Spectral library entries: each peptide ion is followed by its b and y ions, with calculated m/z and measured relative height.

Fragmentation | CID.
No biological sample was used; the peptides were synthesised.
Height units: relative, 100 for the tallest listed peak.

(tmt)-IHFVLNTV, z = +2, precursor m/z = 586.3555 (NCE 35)
219.134	4	y2
333.177	5	y3
343.254	4	b1
363.729	18	b4²⁺
420.271	28	b5²⁺
446.261	7	y4
477.292	100	b6²⁺
480.313	12	b2
527.816	67	b7²⁺
545.329	4	y5
627.382	13	b3
692.398	3	y6
726.450	60	b4
829.457	3	y7
839.534	47	b5
953.577	9	b6

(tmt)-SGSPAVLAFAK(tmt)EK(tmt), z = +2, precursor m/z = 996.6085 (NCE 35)
317.202	11	b1
374.224	7	b2
376.276	38	y1
461.256	42	b3
505.318	17	y2
576.363	3	y6²⁺
629.346	69	b5
632.905	17	y7²⁺
682.439	14	y8²⁺
717.958	11	y9²⁺
728.414	74	b6
744.453	18	b11²⁺
766.484	66	y10²⁺
808.974	41	b12²⁺
810.000	11	y11²⁺
838.511	41	y12²⁺
841.498	77	b7
862.576	38	y3
912.535	55	b8
933.613	83	y4
1059.604	29	b9
1080.682	57	y5
1130.641	27	b10
1151.719	79	y6
1264.803	94	y7
1363.871	32	y8
1434.908	21	y9
1487.899	18	b11
1531.961	100	y10
1616.941	41	b12
1618.993	13	y11
1676.015	18	y12

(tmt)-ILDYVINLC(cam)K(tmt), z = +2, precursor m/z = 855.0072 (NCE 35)
343.254	17	b1
376.276	9	y1
456.338	13	b2
536.306	22	y2
571.365	100	b3
649.390	14	y3
734.429	36	b4
763.433	39	y4
833.497	30	b5
876.517	46	y5
946.581	26	b6
975.586	26	y6
1060.624	18	b7
1138.649	94	y7
1173.708	14	b8
1253.676	27	y8
1333.739	5	b9
1366.760	36	y9

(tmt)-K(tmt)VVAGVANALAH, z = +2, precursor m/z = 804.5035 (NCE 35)
340.198	1	y3
411.235	2	y4
506.850	6	b6²⁺
525.278	1	y5
542.368	7	b7²⁺
587.428	3	b1
596.315	3	y6
599.390	25	b8²⁺
634.908	87	b9²⁺
686.497	3	b2
691.450	54	b10²⁺
726.969	100	b11²⁺
752.405	2	y8
785.565	4	b3
823.442	2	y9
856.602	5	b4
913.624	2	b5
922.510	1	y10
1012.692	8	b6
1021.579	2	y11
1083.729	5	b7
1197.772	4	b8
1268.809	6	b9
1381.893	15	b10
1452.930	19	b11

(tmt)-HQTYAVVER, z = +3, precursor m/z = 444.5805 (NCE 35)
175.119	13	y1
184.118	3	b1²⁺
248.147	34	b2²⁺
251.653	6	y4²⁺
287.171	4	y5²⁺
298.671	71	b3²⁺
304.162	12	y2
367.229	58	b1
368.703	14	y6²⁺
380.203	37	b4²⁺
403.230	51	y3
415.722	76	b5²⁺
419.227	6	y7²⁺
465.256	26	b6²⁺
483.256	8	y8²⁺
495.288	14	b2
502.298	66	y4
514.790	7	b7²⁺
573.336	100	y5
579.311	11	b8²⁺
596.335	21	b3
736.399	41	y6
759.399	4	b4
830.436	4	b5
837.446	8	y7

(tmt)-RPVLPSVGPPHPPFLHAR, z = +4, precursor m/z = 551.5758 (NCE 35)
175.119	2	y1
248.653	4	y4²⁺
322.187	2	y5²⁺
348.242	1	b4²⁺
370.714	13	y6²⁺
383.215	3	y3
386.271	1	b1
419.240	82	y7²⁺
440.284	2	b6²⁺
456.277	16	b11³⁺
487.770	1	y8²⁺
488.628	5	b12³⁺
489.819	4	b7²⁺
496.299	5	y4
503.609	3	y14³⁺
518.329	35	b8²⁺
520.979	3	b13³⁺
536.296	16	y9²⁺
541.304	6	y15³⁺
566.856	7	b9²⁺
570.001	1	b14³⁺
574.326	1	y16³⁺
582.393	3	b3
584.822	2	y10²⁺
606.677	1	y17³⁺
607.696	2	b15³⁺
613.333	2	y11²⁺
615.382	12	b10²⁺
643.367	4	y5
653.382	4	b16³⁺
662.867	1	y12²⁺
677.061	3	b17³⁺
683.911	100	b11²⁺
695.477	2	b4
706.383	2	y13²⁺
740.420	18	y6
754.910	3	y14²⁺
811.452	1	y15²⁺
837.473	18	y7
978.630	1	b7

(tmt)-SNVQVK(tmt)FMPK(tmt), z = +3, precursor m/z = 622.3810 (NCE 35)
317.202	5	b1
376.276	18	y1
431.245	10	b2
473.328	92	y2
530.314	12	b3
554.851	20	y5²⁺
557.853	71	b6²⁺
604.369	51	y3
631.387	50	b7²⁺
658.372	18	b4
668.415	17	y7²⁺
696.907	100	b8²⁺
717.949	14	y8²⁺
745.434	3	b9²⁺
751.437	21	y4
757.441	13	b5
774.970	22	y9²⁺
1108.695	5	y5
1207.764	1	y6
1261.767	1	b7
1392.807	5	b8

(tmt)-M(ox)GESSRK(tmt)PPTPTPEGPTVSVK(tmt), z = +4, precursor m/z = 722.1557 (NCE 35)
376.276	36	y1
377.206	8	b1
430.276	8	y6²⁺
458.787	4	y7²⁺
475.344	28	y2
562.376	100	y3
563.270	28	b3
571.835	32	y9²⁺
581.987	16	b12³⁺
657.352	40	b14³⁺
661.445	24	y4
676.359	20	b15³⁺
708.710	16	b16³⁺
742.393	48	b17³⁺
762.492	12	y5
769.935	40	y13²⁺
773.427	8	b10²⁺
775.416	96	b18³⁺
804.426	20	b19³⁺
818.461	8	y14²⁺
837.449	16	b20³⁺
859.545	16	y6
872.477	36	b12²⁺
916.567	12	y7
985.524	24	b14²⁺
1014.035	32	b15²⁺
1113.085	4	b17²⁺
1142.662	4	y9

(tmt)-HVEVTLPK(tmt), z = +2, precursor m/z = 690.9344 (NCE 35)
367.229	23	b1
376.276	11	y1
466.298	19	b2
473.328	100	y2
586.413	10	y3
595.340	39	b3
694.409	5	b4
786.529	18	y5
795.456	16	b5
908.540	26	b6
915.571	30	y6
1005.593	1	b7
1014.640	23	y7

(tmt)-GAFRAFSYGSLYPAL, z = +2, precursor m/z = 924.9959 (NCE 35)
300.192	7	y3
463.255	4	y4
565.303	1	b8²⁺
576.339	1	y5
593.814	1	b9²⁺
637.330	16	b10²⁺
661.398	1	b4
663.371	1	y6
693.872	42	b11²⁺
720.393	1	y7
732.435	2	b5
746.385	1	y13²⁺
775.404	100	b12²⁺
781.904	2	y14²⁺
823.930	11	b13²⁺
859.449	39	b14²⁺
879.504	4	b6
883.456	4	y8
966.536	2	b7
1129.599	5	b8
1186.621	2	b9
1273.653	3	b10
1386.737	11	b11
1491.763	2	y13
1549.800	31	b12

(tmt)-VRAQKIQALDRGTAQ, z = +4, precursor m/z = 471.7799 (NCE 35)
147.076	3	y1
218.114	1	y2
309.210	3	b6³⁺
342.721	1	b4²⁺
351.896	10	b7³⁺
376.183	12	y4
380.701	3	y7²⁺
406.769	7	b5²⁺
413.270	12	b9³⁺
416.220	1	y8²⁺
443.581	3	y12³⁺
451.612	6	b10³⁺
463.311	16	b6²⁺
467.260	2	y13³⁺
485.340	2	b2
503.646	4	b11³⁺
522.653	2	b12³⁺
527.340	5	b7²⁺
532.284	2	y5
536.791	3	y10²⁺
556.377	21	b3
562.859	11	b8²⁺
580.014	100	b14³⁺
619.401	4	b9²⁺
647.311	7	y6
664.868	3	y12²⁺
684.435	1	b4
760.395	2	y7
831.432	4	y8

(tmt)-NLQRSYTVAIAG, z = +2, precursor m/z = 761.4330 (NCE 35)
344.213	1	b1
546.804	6	b7²⁺
585.356	1	b3
596.338	21	b8²⁺
631.856	100	b9²⁺
688.398	92	b10²⁺
723.917	45	b11²⁺
741.457	1	b4
991.552	1	b6
1065.569	1	y10
1092.600	2	b7
1178.653	1	y11
1191.668	3	b8
1262.705	7	b9

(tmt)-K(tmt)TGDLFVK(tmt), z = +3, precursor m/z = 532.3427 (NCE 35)
294.218	2	b1²⁺
344.742	4	b2²⁺
373.252	3	b3²⁺
376.276	16	y1
425.765	1	y5²⁺
430.766	100	b4²⁺
454.276	1	y6²⁺
475.344	13	y2
487.308	17	b5²⁺
504.800	7	y7²⁺
560.842	18	b6²⁺
587.428	1	b1
610.376	12	b7²⁺
622.413	9	y3
688.476	1	b2
735.497	31	y4
860.524	2	b4
907.545	2	y6
1008.593	1	y7

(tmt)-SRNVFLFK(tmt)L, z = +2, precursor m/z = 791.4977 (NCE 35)
317.202	2	b1
448.794	2	y5²⁺
473.303	8	b2
473.787	3	b6²⁺
489.360	19	y2
547.321	10	b7²⁺
555.350	1	y7²⁺
587.346	9	b3
633.400	7	y8²⁺
636.428	23	y3
686.415	7	b4
725.950	100	b8²⁺
749.512	17	y4
833.483	9	b5
896.581	15	y5
946.567	13	b6
995.649	12	y6
1093.636	17	b7
1109.692	16	y7
1265.793	2	y8